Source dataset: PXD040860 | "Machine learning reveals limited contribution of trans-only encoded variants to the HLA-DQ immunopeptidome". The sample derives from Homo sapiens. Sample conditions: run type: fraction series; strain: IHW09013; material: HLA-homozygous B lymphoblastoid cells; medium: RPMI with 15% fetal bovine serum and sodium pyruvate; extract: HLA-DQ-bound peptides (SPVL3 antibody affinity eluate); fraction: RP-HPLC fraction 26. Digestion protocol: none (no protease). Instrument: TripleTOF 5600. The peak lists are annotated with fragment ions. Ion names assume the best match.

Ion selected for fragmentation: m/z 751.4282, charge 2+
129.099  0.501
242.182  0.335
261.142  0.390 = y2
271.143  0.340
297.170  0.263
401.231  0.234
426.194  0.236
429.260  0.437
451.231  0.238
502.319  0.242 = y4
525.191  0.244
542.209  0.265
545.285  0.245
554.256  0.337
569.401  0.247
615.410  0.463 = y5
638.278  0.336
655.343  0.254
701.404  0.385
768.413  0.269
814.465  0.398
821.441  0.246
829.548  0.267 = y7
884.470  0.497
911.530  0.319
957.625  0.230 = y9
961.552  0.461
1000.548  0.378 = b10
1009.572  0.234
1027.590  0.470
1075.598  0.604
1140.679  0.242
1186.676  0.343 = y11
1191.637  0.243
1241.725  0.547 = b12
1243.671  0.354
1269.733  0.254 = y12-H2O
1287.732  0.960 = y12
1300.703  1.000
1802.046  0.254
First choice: TITNDGATILKLLE - high, 99%
Precursor mass error: +1.3 ppm
Cleavages seen: 7 of 13
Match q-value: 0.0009
Species: Homo sapiens
Neutral mass: 1500.842 Da